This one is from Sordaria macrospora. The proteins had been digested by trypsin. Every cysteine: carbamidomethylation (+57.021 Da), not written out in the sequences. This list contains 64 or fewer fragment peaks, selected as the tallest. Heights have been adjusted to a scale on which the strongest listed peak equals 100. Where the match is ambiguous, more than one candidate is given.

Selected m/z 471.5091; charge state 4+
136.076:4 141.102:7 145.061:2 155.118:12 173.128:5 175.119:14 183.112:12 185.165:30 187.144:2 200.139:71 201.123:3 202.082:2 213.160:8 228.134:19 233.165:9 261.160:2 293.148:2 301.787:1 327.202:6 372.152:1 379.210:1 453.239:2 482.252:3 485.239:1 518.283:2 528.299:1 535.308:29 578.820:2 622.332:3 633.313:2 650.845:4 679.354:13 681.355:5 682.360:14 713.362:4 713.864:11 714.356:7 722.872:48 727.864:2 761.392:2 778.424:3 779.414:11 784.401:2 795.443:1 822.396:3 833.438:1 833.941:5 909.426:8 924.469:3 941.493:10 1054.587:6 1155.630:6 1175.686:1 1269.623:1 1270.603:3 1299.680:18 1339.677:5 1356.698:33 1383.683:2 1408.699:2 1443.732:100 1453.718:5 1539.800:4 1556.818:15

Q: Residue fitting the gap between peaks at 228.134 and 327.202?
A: The gap is 99.068, which matches valine (V), residue mass 99.068.

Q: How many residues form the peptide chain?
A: Number of residues: 17.

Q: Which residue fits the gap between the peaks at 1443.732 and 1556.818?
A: Taking the difference yields 113.086, in agreement with leucine or isoleucine (L/I), residue mass 113.084.

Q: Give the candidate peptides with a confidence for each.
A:
#1 NIVLSGGSTLYKDFGRR - 99%

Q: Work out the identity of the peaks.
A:
1443.732	y13
200.139	a2
1356.698	y12
185.165	int(IV-CO)
535.308	y4
228.134	b2
1299.680	y11
1556.818	y14
175.119	y1
183.112	int(LS-H2O)
941.493	y7
213.160	int(IV)
1054.587	y8
327.202	b3
1155.630	y9
1339.677	y12-NH3
173.128	int(LS-CO)
1539.800	y14-NH3
713.362	y13-H2O^2
136.076	imm Y
924.469	y7-NH3
201.123	int(LS)
778.424	y6
518.283	y4-NH3
145.061	int(SG)
633.313	y5-NH3
202.082	int(SGG)

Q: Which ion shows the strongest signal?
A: The ion at m/z 1443.732 is y13, corresponding to the last 13 residues (SGGSTLYKDFGRR), charge 1+.

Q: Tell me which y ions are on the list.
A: y1, y4, y6, y7, y8, y9, y11, y12, y13 and y14.

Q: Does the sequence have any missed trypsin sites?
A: 2, after K12 and R16.